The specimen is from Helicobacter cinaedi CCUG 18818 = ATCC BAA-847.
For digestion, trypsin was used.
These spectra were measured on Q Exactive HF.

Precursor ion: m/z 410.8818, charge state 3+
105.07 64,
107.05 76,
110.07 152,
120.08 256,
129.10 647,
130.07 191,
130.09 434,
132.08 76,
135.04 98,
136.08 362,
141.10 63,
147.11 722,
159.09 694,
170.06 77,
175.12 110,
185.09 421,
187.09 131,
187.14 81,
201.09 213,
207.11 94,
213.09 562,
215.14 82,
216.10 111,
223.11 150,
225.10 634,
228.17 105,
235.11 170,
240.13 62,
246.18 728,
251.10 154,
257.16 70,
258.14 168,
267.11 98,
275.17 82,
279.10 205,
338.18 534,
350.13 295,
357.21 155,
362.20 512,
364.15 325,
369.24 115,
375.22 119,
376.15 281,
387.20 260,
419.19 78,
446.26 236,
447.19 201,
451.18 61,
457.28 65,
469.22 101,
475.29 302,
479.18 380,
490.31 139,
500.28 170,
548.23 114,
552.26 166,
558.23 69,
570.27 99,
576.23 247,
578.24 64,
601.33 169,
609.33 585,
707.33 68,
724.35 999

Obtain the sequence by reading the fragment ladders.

The precursor at m/z 410.8818, charge 3+, has a neutral mass of 1229.624 Da.

Stepping through the y ions from the C-terminus, beginning from water plus a proton (19.018):
y1 147.11: +128.09 = K
y2 275.17: +128.06 = Q
y3 362.20: +87.03 = S
y4 475.29: +113.09 = L/I
From: last y ion; to: whole peptide (MH+); difference: 755.34 = an unresolved gap

For the b series, read from the N-terminus and start from a proton (1.007):
b2 225.10: +224.09 = a gap that fits H + S (order open)
b3 338.18: +113.08 = L/I
b4 469.22: +131.04 = M
b5 570.27: +101.05 = T

The complement of y 475.29 lies 186.08 from b 570.27: W

These singly charged ions give only part of the sequence: (224.09 Da)LMTWLSQK. L stands for leucine or isoleucine, which have the same mass.

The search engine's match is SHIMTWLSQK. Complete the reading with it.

The gap of 224.09 is SH, calculated 224.091.
The whole peptide comes to 1229.623 Da, against 1229.624 measured.

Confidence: confident
Identified fragments: 110.07 (immonium H); 129.10 (y1-H2O); 130.09 (y1-NH3); 147.11 (y1); 159.09 (immonium W); 225.10 (b2); 257.16 (y2-H2O); 258.14 (y2-NH3); 275.17 (y2); 338.18 (b3); 362.20 (y3); 457.28 (y4-H2O); 469.22 (b4); 475.29 (y4); 552.26 (b5-H2O); 570.27 (b5)